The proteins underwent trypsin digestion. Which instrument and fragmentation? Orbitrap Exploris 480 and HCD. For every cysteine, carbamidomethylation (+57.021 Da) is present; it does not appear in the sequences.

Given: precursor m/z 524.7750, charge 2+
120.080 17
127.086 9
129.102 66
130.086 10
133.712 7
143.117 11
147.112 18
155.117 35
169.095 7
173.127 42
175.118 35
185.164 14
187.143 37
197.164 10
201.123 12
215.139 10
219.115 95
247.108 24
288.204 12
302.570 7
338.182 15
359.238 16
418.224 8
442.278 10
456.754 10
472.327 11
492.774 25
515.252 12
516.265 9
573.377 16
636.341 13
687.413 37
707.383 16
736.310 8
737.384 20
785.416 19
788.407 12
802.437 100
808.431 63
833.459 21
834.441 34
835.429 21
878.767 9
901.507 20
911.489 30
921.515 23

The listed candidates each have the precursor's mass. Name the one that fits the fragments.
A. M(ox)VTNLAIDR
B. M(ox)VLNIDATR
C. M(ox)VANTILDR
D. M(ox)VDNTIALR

Candidate D: M(ox)VDNTIALR. Matches (b and y ions) = 4 for A, 4 for B, 4 for C and 9 for D.

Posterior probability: 99%
Fragment ions: 175.118 (y1), 219.115 (a2), 247.108 (b2), 288.204 (y2), 359.238 (y3), 472.327 (y4), 492.774 (parent-CH4SO²⁺), 516.265 (parent-NH3²⁺), 573.377 (y5), 687.413 (y6), 785.416 (y7-NH3), 802.437 (y7), 901.507 (y8)